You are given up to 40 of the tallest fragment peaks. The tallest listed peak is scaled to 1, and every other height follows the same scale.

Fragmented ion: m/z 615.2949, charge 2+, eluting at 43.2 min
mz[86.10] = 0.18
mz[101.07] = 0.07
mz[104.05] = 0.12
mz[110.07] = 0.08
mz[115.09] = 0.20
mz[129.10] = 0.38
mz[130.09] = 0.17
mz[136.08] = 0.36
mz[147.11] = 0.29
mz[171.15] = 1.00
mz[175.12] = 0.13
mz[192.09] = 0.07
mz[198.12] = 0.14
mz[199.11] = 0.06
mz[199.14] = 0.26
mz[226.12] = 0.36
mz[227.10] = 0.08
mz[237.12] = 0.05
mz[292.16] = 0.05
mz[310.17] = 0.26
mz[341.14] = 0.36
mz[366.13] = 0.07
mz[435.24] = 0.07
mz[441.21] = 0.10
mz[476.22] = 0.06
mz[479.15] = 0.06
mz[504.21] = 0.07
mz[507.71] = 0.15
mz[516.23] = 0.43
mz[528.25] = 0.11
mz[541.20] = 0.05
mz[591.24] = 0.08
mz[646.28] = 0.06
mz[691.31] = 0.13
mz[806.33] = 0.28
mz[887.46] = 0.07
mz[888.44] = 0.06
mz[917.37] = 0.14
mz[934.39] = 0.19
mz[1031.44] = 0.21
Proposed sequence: VVPQDYSMYK
P(correct): 99%
Formula: C56H84N12O17S; Calculated monoisotopic mass: 1228.5798 Da; Error: -3.7 ppm; Share of listed intensity explained: 82%; Bonds covered: 8 of 9; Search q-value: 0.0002; Source protein: Sulfatase-modifying factor enzyme-like domain-containing protein (NITMOv2_3647, A0A0K2GGS3); Observed mass: 1228.575 Da; Residues the ladder does not order: none
Identified fragments:
mz[86.10] = 0.18 ?
mz[101.07] = 0.07 imm Q
mz[104.05] = 0.12 imm M
mz[110.07] = 0.08 ?
mz[115.09] = 0.20 ?
mz[129.10] = 0.38 y1-H2O
mz[130.09] = 0.17 y1-NH3
mz[136.08] = 0.36 imm Y
mz[147.11] = 0.29 y1
mz[171.15] = 1.00 a2
mz[175.12] = 0.13 ?
mz[192.09] = 0.07 ?
mz[198.12] = 0.14 int(PQ-CO)
mz[199.11] = 0.06 ?
mz[199.14] = 0.26 b2
mz[226.12] = 0.36 int(PQ)
mz[227.10] = 0.08 ?
mz[237.12] = 0.05 ?
mz[292.16] = 0.05 y2-H2O
mz[310.17] = 0.26 y2
mz[341.14] = 0.36 int(PQD)
mz[366.13] = 0.07 int(DYS)
mz[435.24] = 0.07 ?
mz[441.21] = 0.10 y3
mz[476.22] = 0.06 ?
mz[479.15] = 0.06 ?
mz[504.21] = 0.07 int(PQDY)
mz[507.71] = 0.15 y8-NH3^2
mz[516.23] = 0.43 y8^2
mz[528.25] = 0.11 y4
mz[541.20] = 0.05 ?
mz[591.24] = 0.08 int(PQDYS)
mz[646.28] = 0.06 ?
mz[691.31] = 0.13 y5
mz[806.33] = 0.28 y6
mz[887.46] = 0.07 ?
mz[888.44] = 0.06 ?
mz[917.37] = 0.14 y7-NH3
mz[934.39] = 0.19 y7
mz[1031.44] = 0.21 y8

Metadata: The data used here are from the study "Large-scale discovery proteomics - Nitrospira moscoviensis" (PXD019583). Species: Nitrospira moscoviensis. Sample conditions: run type: fraction series; strain: M-1; genome: NZ_CP011801.1; material: cells; medium: NOB mineral salts medium with nitrite; setting: membrane bioreactor, steady state; extract: soluble protein fraction, high pH reversed-phase fractionated; fraction: high pH fraction 3. Protease: trypsin. Data acquired on Q Exactive.